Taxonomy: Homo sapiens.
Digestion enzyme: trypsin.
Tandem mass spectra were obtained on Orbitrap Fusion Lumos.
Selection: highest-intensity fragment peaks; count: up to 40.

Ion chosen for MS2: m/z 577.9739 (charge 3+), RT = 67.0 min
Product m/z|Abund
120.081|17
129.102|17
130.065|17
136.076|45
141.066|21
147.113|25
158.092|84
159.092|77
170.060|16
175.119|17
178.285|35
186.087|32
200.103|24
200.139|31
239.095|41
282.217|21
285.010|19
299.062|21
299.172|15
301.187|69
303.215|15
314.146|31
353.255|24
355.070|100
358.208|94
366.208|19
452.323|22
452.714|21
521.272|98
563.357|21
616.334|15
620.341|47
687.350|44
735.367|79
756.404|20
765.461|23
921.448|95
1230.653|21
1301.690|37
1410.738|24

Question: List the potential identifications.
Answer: NAQVALTIWDVYGPGK (very high, 99%)

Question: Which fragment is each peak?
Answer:
ion	m/z
y1 +K	147.113
y3 +PG	301.187
y4 +G	358.208
y5 +Y	521.272
y6 +V	620.341
y7 +D	735.367
y8 +W	921.448
b2 +NA	186.087
b3 +Q	314.146
y1-H2O	129.102
y8-NH3 2+	452.714
y11-H2O	1230.653
y12-H2O	1301.690
a2	158.092
int. AQ	200.103
int. AQV	299.172
immonium Y	136.076
immonium W	159.092

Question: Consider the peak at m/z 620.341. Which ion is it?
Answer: At m/z 620.341 the ion is y6, which denotes the last 6 residues (VYGPGK), charge 1+.

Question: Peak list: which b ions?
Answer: b2 and b3.